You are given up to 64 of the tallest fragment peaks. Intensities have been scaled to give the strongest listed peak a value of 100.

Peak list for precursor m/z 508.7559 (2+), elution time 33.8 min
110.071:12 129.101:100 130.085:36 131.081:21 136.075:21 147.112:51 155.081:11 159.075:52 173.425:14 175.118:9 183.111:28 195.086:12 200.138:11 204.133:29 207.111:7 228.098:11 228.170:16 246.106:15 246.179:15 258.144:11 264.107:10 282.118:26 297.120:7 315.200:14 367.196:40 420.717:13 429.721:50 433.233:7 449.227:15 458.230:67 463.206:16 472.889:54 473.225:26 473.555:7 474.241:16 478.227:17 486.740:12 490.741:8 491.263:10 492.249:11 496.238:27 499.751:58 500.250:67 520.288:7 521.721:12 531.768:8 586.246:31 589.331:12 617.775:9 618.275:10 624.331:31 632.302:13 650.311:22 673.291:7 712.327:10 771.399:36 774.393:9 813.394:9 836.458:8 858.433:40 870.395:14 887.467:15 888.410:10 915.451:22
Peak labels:
  147.112 y1 +K
  204.133 y2 +G
  367.196 y3 +Y
  496.238 y4 +E
  624.331 y5 +K
  771.399 y6 +F
  858.433 y7 +S
  429.721 y7++
  915.451 y8 +G
  458.230 y8++
  159.075 b2 +TG
  246.106 b3 +S
  650.311 b6 +FKE
  870.395 b8 +YG
  129.101 y1-H2O
  130.085 y1-NH3
  478.227 y4-H2O
  420.717 y7-H2O++
  449.227 y8-H2O++
  228.098 b3-H2O
  632.302 b6-H2O
  131.081 a2
  499.751 precursor-H2O++
  258.144 KE internal
  136.075 Imm-Y
  500.250 precursor-H2O++ iso1
Putative IDs:
1) TGSFKEYGK (99%)
Formula: C46H69N11O15 | Monoisotopic mass: 1015.4975 Da | Error: -0.2 ppm | Neutral mass: 1015.497 Da | Order not fixed by the main ion series: none

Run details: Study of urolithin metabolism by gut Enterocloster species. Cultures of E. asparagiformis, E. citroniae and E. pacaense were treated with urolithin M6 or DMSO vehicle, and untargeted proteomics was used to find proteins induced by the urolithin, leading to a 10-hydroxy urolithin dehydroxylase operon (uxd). Sample details: material: cell lysate; treatment: vehicle (DMSO); time: 4 h. Peptides were produced with trypsin as the protease. Instrument = Orbitrap Fusion.